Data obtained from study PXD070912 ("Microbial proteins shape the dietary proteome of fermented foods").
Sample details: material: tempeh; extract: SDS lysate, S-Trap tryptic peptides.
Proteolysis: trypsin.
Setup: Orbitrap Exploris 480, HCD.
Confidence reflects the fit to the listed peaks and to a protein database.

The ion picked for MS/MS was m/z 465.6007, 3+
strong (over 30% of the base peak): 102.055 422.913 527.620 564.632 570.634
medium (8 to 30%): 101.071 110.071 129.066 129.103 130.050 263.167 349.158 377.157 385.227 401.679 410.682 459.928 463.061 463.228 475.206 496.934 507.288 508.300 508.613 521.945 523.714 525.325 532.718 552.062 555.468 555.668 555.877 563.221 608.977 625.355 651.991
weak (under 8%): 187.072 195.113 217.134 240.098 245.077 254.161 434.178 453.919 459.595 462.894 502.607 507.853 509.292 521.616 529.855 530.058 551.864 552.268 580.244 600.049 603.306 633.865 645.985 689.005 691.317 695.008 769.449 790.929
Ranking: {"QPRPFPFPRPR": "low, 60%"}
What each peak is:
- a1, 101.071
- y2-H2O, 254.161
- y4^2, 263.167
- y6^2, 385.227
- y10^3, 422.913
- parent-H2O^3, 459.595
- parent-NH3^3, 459.928
- y8^2, 507.288
- y4-NH3, 508.300
- y4, 525.325
- y10-NH3^2, 625.355
- y10^2, 633.865
- y6, 769.449